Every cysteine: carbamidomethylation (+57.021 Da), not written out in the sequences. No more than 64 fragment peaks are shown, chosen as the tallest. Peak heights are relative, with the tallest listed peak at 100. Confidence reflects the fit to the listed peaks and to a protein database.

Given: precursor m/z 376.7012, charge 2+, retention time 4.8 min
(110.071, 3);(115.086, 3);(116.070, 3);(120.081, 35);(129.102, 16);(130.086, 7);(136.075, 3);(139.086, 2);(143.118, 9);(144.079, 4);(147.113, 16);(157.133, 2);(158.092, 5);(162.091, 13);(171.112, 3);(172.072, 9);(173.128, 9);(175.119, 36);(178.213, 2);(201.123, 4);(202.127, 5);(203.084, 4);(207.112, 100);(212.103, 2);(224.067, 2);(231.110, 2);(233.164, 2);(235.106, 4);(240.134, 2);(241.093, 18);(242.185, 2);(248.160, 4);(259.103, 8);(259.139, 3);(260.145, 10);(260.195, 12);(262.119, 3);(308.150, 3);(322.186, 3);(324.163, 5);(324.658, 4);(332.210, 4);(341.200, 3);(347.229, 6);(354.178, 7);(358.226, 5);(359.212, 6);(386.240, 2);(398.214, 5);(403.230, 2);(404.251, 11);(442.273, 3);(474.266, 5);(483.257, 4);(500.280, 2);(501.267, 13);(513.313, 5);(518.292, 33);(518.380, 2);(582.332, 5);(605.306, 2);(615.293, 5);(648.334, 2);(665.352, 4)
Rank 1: SFNGSLK
Probability: 0.99
Precursor mass error: +1.8 ppm; Explained intensity: 61%; Backbone bonds with an ion: 6 of 6
Marked peaks: a2+ = 207.112, F immonium = 120.081, y5+ = 518.292, internal NGS-H2O = 241.093, y1+ = 147.113, y1-H2O+ = 129.102, y5-NH3+ = 501.267, y2+ = 260.195, y4+ = 404.251, internal NG = 172.072, internal SL-CO = 173.128, internal NGS = 259.103, y1-NH3+ = 130.086, y3+ = 347.229, b2+ = 235.106, internal SL = 201.123, y6+ = 665.352, internal FN = 262.119, y5-H2O+ = 500.280, y6-NH3+ = 648.334, y4-H2O+ = 386.240, y2-H2O+ = 242.185

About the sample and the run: The protease used was trypsin. Acquisition was done on Orbitrap Fusion Lumos.